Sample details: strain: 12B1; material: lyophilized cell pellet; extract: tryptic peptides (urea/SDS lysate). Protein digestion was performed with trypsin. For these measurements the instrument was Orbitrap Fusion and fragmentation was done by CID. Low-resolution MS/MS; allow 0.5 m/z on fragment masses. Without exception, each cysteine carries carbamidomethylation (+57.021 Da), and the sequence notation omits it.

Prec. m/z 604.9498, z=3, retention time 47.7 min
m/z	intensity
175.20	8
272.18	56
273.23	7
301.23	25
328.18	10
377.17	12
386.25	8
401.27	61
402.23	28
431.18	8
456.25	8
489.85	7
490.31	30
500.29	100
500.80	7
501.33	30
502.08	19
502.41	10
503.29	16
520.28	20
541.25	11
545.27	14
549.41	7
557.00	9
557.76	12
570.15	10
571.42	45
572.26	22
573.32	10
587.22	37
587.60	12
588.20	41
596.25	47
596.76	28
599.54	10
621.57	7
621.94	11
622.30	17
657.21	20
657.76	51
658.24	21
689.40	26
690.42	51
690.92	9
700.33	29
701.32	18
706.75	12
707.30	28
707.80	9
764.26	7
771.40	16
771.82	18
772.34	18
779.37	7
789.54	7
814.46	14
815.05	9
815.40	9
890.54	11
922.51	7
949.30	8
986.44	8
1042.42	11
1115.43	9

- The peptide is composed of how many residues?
  16 amino acid residues.

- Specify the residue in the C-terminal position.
  Arginine [R].

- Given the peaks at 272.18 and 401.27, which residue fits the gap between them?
  A difference of 129.09 is observed; it matches glutamate (E), residue mass 129.04.

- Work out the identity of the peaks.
  * 175.20 = y1 +R
* 272.18 = y2 +P
* 401.27 = y3 +E
* 500.29 = y4 +V
* 571.42 = y5 +A
* 700.33 = y6 +E
* 771.40 = y7 +A
* 386.25 = y7 2+
* 814.46 = b7
* 456.25 = b8 2+ +P
* 1042.42 = b9 +M
* 621.94 = b11 2+ +AE
* 657.76 = b12 2+ +A
* 707.30 = b13 2+ +V
* 572.26 = y5 13C

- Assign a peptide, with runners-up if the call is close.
  KQPESDEPMAEAVEPR
Est. probability: 0.99

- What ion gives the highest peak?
  The peak at m/z 500.29 comes from y4, that is, the last 4 residues (VEPR), charge 1+.

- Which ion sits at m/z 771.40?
  That peak, m/z 771.40, is y7: the last 7 residues (AEAVEPR), charge 1+.

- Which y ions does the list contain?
  y1, y2, y3, y4, y5, y6 and y7.